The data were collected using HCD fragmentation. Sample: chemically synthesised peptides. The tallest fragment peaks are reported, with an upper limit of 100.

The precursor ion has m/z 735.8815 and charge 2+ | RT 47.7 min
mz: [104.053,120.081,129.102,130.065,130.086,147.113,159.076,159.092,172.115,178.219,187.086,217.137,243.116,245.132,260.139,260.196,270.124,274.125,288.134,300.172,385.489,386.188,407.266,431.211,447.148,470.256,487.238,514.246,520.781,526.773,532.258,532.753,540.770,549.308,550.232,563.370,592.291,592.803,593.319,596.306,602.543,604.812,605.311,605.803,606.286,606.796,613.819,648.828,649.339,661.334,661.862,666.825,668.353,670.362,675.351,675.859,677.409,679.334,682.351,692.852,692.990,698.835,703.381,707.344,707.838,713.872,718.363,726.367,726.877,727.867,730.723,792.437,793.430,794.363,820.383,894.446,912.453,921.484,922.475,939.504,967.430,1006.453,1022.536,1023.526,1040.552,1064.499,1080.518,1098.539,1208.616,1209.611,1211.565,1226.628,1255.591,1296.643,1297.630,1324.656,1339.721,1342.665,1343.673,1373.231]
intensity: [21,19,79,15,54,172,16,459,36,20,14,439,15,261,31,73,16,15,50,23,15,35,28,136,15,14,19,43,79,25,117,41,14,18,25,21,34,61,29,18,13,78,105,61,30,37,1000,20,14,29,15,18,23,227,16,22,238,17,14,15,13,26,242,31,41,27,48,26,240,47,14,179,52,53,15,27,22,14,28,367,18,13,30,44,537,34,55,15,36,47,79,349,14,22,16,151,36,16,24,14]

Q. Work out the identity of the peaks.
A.
147.11,y1
260.20,y2
407.27,y3
563.37,y4
677.41,y5
792.44,y6
939.50,y7
470.26,y7^2
1040.55,y8
520.78,y8^2
1226.63,y9
613.82,y9^2
1339.72,y10
670.36,y10^2
245.13,b2
431.21,b3
532.26,b4
1064.50,b8
532.75,b8^2
1211.57,b9
606.29,b9^2
1324.66,b10
129.10,y1-18
130.09,y1-17
922.48,y7-17
1022.54,y8-18
1023.53,y8-17
1208.62,y9-18
1209.61,y9-17
604.81,y9-18^2
605.31,y9-17^2
514.25,b4-18
217.14,a2
726.88,prec-18^2
260.14,int(WT-28)
270.12,int(WT-18)
288.13,int(WT)
300.17,int(LW)
550.23,int(WTFD)
104.05,M immonium
120.08,F immonium
159.09,W immonium

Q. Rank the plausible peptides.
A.
#1 MLWTFDNRFLK (confidence 0.99)

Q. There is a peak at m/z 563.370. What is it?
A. The peak at m/z 563.370 comes from y4, that is, the last 4 residues (RFLK), charge 1+.

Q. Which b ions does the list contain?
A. b2, b3, b4, b8, b9 and b10.

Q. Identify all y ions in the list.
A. y1, y2, y3, y4, y5, y6, y7, y8, y9 and y10.

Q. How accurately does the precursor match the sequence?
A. -0.3 ppm, based on a calculated m/z of 735.8817.